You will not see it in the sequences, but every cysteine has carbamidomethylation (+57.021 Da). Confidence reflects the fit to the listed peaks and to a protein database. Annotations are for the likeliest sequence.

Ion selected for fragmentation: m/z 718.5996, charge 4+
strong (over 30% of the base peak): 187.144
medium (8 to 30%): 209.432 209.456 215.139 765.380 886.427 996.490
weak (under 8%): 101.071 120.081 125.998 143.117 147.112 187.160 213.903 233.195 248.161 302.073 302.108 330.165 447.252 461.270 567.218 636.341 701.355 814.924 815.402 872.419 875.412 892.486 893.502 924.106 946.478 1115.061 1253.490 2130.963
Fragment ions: 101.071 (imm. Q); 120.081 (imm. F); 147.112 (y1); 187.144 (a2); 215.139 (b2); 248.161 (y2); 330.165 (b3); 461.270 (y4); 636.341 (y12++); 765.380 (y14++); 814.924 (y15++); 872.419 (y16++); 875.412 (b24+++); 886.427 (y24+++); 924.106 (y25+++); 996.490 (y18++)
Likeliest peptide: TLDEGQHVTFDVEESDRGPQAVNVTK, 90%
Calculated monoisotopic mass: 2870.3682 Da | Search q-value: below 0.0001 | Protein match: Cold-shock protein (BSQ49_01360, A0A3S6QM11) | Position in protein: 40-65 | Organism: Liquorilactobacillus hordei | Precursor neutral mass: 2870.369 Da | Order not fixed by the main ion series: E4-V8, T9-F10, S15-V22, N23-V24

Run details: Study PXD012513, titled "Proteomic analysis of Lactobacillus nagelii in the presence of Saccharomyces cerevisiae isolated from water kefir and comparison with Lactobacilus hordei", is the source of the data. Sample details: organism: Liquorilactobacillus hordei; strain: TMW 1.1822; material: whole culture cells; treatment: none (single culture); time: 10 hour; medium: water kefir medium. The protease here was trypsin. How were the spectra acquired? On Q Exactive HF, using HCD.